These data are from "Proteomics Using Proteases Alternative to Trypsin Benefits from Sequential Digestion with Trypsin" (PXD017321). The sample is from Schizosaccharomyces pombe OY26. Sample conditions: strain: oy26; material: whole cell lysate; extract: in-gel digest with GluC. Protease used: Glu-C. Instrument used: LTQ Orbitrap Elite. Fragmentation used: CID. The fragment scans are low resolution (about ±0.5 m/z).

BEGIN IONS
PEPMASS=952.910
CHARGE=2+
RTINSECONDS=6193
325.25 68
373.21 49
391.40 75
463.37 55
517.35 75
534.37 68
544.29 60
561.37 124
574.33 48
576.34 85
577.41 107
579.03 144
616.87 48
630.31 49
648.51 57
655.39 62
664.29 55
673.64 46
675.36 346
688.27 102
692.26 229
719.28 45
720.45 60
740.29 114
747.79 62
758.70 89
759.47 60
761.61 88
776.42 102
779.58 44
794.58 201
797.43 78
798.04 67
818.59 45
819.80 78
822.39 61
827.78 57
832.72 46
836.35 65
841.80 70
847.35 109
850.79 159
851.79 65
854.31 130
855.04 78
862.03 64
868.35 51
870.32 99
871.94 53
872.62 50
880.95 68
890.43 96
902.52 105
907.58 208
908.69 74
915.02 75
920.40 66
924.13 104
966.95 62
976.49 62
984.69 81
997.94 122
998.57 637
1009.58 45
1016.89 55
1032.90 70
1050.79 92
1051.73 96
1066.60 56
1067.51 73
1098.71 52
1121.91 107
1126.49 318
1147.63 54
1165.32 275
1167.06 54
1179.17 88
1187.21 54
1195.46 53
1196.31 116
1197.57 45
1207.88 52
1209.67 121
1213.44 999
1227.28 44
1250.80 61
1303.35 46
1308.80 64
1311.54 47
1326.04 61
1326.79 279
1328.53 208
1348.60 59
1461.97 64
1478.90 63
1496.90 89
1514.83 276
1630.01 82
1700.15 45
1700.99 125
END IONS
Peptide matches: {"VMNYALSQGSNYWDAGE": "99%"}
Modifications: none
Elemental formula: C83H117N21O29S
Bond coverage: 8 of 16
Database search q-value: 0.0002
Taxon: Schizosaccharomyces pombe
Neutral mass: 1903.805 Da
Residues the ladder does not order: V1-A5, G9-S10, D14-E17
Fragment assignments: {"373.21": "y4-H2O+", "561.37": "b5-H2O+", "577.41": "y5+", "579.03": "b5+", "664.29": "a6+", "675.36": "b6-NH3+", "692.26": "b6+", "740.29": "y6+", "836.35": "y7-H2O+", "854.31": "y7+", "890.43": "b8-NH3+", "907.58": "b8+", "908.69": "b8+ isotope", "998.57": "y9+", "1051.73": "b10+", "1126.49": "y10+", "1147.63": "b11-H2O+", "1165.32": "b11+", "1195.46": "y11-H2O+", "1213.44": "y11+", "1311.54": "b12-NH3+", "1326.79": "y12+", "1328.53": "b12+", "1514.83": "b13+"}